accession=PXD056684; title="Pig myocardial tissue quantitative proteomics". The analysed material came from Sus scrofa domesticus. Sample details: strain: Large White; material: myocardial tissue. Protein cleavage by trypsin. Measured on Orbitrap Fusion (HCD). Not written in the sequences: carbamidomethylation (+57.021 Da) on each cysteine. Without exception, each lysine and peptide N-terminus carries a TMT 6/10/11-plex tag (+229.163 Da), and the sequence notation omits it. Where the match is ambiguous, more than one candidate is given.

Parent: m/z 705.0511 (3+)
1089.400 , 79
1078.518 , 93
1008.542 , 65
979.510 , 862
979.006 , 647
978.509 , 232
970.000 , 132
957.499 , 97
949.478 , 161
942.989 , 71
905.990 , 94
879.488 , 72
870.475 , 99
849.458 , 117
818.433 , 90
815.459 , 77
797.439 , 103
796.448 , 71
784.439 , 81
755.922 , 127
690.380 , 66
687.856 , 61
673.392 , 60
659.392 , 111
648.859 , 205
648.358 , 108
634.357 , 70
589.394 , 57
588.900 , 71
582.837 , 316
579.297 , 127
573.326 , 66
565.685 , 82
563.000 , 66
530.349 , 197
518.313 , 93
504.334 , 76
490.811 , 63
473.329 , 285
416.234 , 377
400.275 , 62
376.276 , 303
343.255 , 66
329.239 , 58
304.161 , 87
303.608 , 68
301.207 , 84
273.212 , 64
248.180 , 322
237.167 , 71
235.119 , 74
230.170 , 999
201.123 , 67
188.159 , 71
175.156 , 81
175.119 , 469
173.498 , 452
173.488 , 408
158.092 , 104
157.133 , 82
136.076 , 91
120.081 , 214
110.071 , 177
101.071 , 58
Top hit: ADYVKEMLTTQAER (99%)
Chemical formula: C86[13C]8H155N21[15N]2O29S
Error: +1.1 ppm
Explained peaks:
230.170,intact tag
175.119,y1+
416.234,b2+
582.837,b6++
949.478,y8+
579.297,b3+
849.458,y12++
648.358,b7++
158.092,y1-NH3+
797.439,b10-NH3++
1078.518,y9+
518.313,b5++
136.076,immonium Y
818.433,y7+
304.161,y2+
301.207,b1+
273.212,a1+
101.071,immonium Q